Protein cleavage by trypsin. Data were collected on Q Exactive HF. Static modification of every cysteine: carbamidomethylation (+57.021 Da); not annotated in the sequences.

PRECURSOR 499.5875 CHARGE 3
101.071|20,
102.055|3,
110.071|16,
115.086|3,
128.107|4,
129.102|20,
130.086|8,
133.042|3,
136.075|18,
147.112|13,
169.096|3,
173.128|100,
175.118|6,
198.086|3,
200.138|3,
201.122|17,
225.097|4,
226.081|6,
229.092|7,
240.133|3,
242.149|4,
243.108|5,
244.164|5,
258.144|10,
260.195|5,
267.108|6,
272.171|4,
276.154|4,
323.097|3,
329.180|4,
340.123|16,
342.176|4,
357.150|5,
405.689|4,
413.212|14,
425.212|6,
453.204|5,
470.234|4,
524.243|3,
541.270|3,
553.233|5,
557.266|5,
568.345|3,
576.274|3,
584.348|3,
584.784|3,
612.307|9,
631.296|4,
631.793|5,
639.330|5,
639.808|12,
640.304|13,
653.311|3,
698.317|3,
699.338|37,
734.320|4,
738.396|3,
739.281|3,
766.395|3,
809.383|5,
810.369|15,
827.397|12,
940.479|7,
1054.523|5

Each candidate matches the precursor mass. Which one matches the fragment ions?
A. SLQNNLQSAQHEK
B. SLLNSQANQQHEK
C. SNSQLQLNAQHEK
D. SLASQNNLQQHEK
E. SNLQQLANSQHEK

(A)

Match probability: 0.99
Ion assignments:
  147.112 y1
  276.154 y2
  413.212 y3
  541.270 y4
  612.307 y5
  699.338 y6
  827.397 y7
  940.479 y8
  1054.523 y9
  584.784 y10 2+
  201.122 b2
  329.180 b3
  557.266 b5
  129.102 y1-H2O
  130.086 y1-NH3
  258.144 y2-H2O
  524.243 y4-NH3
  809.383 y7-H2O
  810.369 y7-NH3
  405.689 y7-NH3 2+
  576.274 y10-NH3 2+
  639.808 y11-H2O 2+
  640.304 y11-NH3 2+
  425.212 b4-H2O
  173.128 a2
  229.092 internal NN
  242.149 internal LQ
  243.108 internal QN
  267.108 internal HE
  342.176 internal NNL
  357.150 internal QNN
  470.234 internal LQNN
  101.071 Imm-Q
  102.055 Imm-E
  110.071 Imm-H